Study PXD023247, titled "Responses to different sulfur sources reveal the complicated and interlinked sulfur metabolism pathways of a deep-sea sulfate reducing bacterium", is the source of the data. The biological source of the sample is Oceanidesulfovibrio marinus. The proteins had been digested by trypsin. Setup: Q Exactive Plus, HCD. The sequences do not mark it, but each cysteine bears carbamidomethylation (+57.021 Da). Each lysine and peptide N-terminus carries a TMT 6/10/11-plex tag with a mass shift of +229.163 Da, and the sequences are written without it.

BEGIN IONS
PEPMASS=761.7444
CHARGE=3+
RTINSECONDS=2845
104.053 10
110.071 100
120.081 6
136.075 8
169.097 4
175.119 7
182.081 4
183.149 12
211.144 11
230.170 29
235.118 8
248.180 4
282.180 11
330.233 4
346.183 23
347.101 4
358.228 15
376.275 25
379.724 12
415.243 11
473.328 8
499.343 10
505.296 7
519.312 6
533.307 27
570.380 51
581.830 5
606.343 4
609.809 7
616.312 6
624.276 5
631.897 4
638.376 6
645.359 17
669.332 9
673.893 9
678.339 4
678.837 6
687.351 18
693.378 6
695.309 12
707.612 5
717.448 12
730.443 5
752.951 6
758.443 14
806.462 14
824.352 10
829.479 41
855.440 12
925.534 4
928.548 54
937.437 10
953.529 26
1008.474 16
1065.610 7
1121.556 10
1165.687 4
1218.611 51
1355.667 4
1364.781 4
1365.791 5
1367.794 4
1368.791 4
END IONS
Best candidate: MLGNIAVHPLALEAYDNGR (secure, 99%)
Theoretical neutral mass: 2282.2044 Da
Precursor mass error: +3.0 ppm
Matched intensity: 64%
Bond coverage: 13 of 18
Species: Oceanidesulfovibrio marinus
Observed mass: 2282.211 Da
Order not shown by the fragments: M1-N4, Y15-D16, N17-G18
Assignments: imm. H = 110.07; b7 = 928.55; y11 = 1218.61; b6 = 829.48; tag ion = 230.17; b8++ = 533.31; y3 = 346.18; b4 = 645.36; y9 = 1008.47; b5 = 758.44; internal PL-CO = 183.15; y6 = 695.31; internal PLA = 282.18; internal PL = 211.14; y8 = 937.44; y7 = 824.35; y10 = 1121.56; imm. M = 104.05; y12-H2O++ = 669.33; b11++ = 673.89; imm. Y = 136.08; internal HP = 235.12; y1 = 175.12; y11++ = 609.81; b8 = 1065.61; b10++ = 638.38; y12++ isotope = 678.84; y5 = 624.28; b12++ = 730.44; b9++ = 581.83; y12 = 1355.67; y12++ = 678.34